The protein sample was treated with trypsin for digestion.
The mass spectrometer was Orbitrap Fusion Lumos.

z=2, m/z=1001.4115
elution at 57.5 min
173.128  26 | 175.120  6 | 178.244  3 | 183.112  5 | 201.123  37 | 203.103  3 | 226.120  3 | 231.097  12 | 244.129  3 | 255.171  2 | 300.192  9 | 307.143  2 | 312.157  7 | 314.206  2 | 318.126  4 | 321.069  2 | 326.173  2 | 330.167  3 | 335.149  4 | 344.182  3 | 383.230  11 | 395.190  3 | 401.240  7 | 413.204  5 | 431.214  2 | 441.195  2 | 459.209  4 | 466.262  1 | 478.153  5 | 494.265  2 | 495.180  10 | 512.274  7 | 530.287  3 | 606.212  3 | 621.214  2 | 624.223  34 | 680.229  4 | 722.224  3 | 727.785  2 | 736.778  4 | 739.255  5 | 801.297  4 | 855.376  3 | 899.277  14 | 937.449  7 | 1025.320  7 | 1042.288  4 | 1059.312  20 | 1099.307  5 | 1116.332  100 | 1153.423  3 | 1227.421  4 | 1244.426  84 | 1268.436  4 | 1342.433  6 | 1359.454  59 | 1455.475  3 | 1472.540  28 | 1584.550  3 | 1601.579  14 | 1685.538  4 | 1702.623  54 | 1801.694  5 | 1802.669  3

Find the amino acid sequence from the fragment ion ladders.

At charge 2+, a precursor m/z of 1001.4115 gives a neutral mass of 2000.808 Da.

For the y series, read from the C-terminus and start from water plus a proton (19.018):
y1 175.120: +156.102 = R
y2 335.149: +160.029 = C(+57.02)
y3 495.180: +160.031 = C(+57.02)
y4 624.223: +129.043 = E
y5 739.255: +115.032 = D
y6 899.277: +160.022 = C(+57.02)
y7 1059.312: +160.035 = C(+57.02)
y8 1116.332: +57.020 = G
y9 1244.426: +128.094 = K
y10 1359.454: +115.028 = D
y11 1472.540: +113.086 = L/I
y12 1601.579: +129.039 = E
y13 1702.623: +101.044 = T
y14 1801.694: +99.071 = V
The whole peptide (MH+) lies 200.12 above the last y ion, matching maybe L/I + S, or T + V; order not shown

b ions read from the N-terminal end; the starting point is a proton (1.007):
b2 201.123: +200.116 = maybe L/I + S, or T + V; order not shown
b3 300.192: +99.069 = V
b4 401.240: +101.048 = T
b5 530.287: +129.047 = E

The steps fix (200.116 Da)VTELDKGC[Carbamidomethyl]C[Carbamidomethyl]DEC[Carbamidomethyl]C[Carbamidomethyl]R, where a mass stands for residues that they leave open. L stands for leucine or isoleucine, which have the same mass.

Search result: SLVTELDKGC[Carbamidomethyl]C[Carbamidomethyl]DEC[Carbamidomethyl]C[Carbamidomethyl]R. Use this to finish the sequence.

SL accounts for the 200.116 gap (calc. 200.116).
Peptide mass: 2000.806 Da (calculated).

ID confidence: firm
Matched peaks: 173.128 -> a_2, 175.120 -> y_1, 183.112 -> b_2-H2O, 201.123 -> b_2, 203.103 -> TE-CO internal, 231.097 -> TE internal, 244.129 -> DK internal, 300.192 -> b_3, 312.157 -> VTE-H2O internal, 314.206 -> LVT internal, 318.126 -> y_2-NH3, 321.069 -> C[Carbamidomethyl]C[Carbamidomethyl] internal, 326.173 -> TEL-H2O internal, 330.167 -> VTE internal, 335.149 -> y_2, 344.182 -> TEL internal, 383.230 -> b_4-H2O, 401.240 -> b_4, 459.209 -> TELD internal, 478.153 -> y_3-NH3, 495.180 -> y_3, 512.274 -> b_5-H2O, 530.287 -> b_5, 606.212 -> y_4-H2O, 624.223 -> y_4, 680.229 -> y_10++, 722.224 -> y_5-NH3, 736.778 -> y_11++, 739.255 -> y_5, 801.297 -> y_12++, 899.277 -> y_6, 1042.288 -> y_7-NH3, 1059.312 -> y_7, 1099.307 -> y_8-NH3, 1116.332 -> y_8, 1244.426 -> y_9, 1342.433 -> y_10-NH3, 1359.454 -> y_10, 1472.540 -> y_11, 1584.550 -> y_12-NH3, 1601.579 -> y_12, 1702.623 -> y_13, 1801.694 -> y_14